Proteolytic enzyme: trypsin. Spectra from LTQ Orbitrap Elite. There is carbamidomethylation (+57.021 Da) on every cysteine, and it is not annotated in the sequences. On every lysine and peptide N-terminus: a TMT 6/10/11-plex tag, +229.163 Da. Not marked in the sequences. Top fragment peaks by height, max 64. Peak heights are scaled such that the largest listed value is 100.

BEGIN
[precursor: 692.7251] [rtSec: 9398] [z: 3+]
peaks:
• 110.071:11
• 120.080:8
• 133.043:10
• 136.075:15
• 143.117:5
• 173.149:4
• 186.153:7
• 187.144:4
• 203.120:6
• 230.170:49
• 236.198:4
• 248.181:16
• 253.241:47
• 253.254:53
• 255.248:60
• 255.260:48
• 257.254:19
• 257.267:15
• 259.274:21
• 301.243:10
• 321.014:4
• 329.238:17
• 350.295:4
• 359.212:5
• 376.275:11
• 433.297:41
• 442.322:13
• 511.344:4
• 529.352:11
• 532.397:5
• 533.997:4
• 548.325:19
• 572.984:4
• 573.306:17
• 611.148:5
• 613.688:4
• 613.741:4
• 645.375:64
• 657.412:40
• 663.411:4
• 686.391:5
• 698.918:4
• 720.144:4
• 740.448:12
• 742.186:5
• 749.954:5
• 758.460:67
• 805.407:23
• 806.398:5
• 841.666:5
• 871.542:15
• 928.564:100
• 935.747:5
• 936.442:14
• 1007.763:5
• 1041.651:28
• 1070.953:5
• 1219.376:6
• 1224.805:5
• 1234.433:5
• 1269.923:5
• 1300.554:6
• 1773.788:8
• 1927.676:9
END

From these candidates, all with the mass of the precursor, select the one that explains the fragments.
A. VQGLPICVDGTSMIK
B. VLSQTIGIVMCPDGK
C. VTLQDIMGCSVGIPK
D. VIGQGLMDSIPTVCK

(B)

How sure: 99%
Interpreted peaks: Imm-C(cam) at 133.043, whole tag at 230.170, a1 at 301.243, b1 at 329.238, y1 at 376.275, y2 at 433.297, b2 at 442.322, b3-18 at 511.344, b3 at 529.352, y3 at 548.325, y4 at 645.375, b4 at 657.412, b5-18 at 740.448, b5 at 758.460, y5 at 805.407, b6 at 871.542, b7 at 928.564, y6 at 936.442, b8 at 1041.651